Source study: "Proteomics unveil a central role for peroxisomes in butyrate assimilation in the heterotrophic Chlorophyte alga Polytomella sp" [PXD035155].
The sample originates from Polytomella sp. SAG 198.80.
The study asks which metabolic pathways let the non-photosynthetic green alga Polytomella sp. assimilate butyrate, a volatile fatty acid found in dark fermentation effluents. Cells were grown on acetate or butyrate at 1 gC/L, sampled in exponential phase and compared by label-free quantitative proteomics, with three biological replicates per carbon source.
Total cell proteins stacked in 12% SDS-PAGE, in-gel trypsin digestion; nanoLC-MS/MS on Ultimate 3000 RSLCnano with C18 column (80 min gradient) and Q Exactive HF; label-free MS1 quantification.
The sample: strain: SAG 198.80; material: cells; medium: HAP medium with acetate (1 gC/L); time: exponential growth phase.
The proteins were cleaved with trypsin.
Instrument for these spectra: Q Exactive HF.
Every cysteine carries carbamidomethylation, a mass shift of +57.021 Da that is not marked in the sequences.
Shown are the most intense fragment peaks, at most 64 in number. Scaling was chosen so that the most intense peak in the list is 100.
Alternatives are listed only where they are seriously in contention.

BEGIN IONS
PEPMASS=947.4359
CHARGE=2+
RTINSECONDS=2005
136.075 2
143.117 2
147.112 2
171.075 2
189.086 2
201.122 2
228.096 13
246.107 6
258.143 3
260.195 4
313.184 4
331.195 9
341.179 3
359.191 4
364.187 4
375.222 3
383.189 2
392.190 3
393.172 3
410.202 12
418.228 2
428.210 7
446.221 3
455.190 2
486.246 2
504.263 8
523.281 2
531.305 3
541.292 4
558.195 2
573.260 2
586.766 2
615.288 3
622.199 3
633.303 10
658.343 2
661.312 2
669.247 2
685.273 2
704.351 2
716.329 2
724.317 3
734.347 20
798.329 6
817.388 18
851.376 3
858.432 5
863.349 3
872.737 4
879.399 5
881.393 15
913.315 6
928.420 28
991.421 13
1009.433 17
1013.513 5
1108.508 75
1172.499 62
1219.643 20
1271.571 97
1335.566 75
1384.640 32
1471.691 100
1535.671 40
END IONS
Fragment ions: 147.112 = y1 +K, 260.195 = y2 +L, 375.222 = y3 +D, 504.263 = y4 +E, 633.303 = y5 +E, 734.347 = y6 +T, 881.393 = y7 +M(+15.99), 1009.433 = y8 +Q, 1172.499 = y9 +Y, 586.766 = y9++, 1335.566 = y10 +Y, 1535.671 = y12 +SL, 189.086 = b2 +ST, 246.107 = b3 +G, 359.191 = b4 +I, 446.221 = b5 +S, 486.246 = y4-H2O, 615.288 = y5-H2O, 817.388 = y7-CH4SO, 991.421 = y8-H2O, 1108.508 = y9-CH4SO, 1271.571 = y10-CH4SO, 716.329 = y11-NH3++, 1471.691 = y12-CH4SO, 171.075 = b2-H2O, 228.096 = b3-H2O, 341.179 = b4-H2O, 428.210 = b5-H2O, 541.292 = b6-H2O, 704.351 = b7-H2O, 331.195 = a4, 418.228 = a5, 201.122 = int(IS), 258.143 = int(GIS), 364.187 = int(SLY), 455.190 = int(YYQ), 136.075 = imm. Y
What it could be:
1. STGISLYYQM(+15.99)TEEDLK [near certain, 99%]
Chemical formula: C82H128N18O31S | Monoisotopic mass: 1892.8714 Da | Intensity explained: 79% | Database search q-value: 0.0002 | Protein match: Elongation factor Tu, chloroplastic (PPAR00522_LOCUS3207, A0A6U0UDS7) | Position in protein: 72-87 | Neutral mass: 1892.857 Da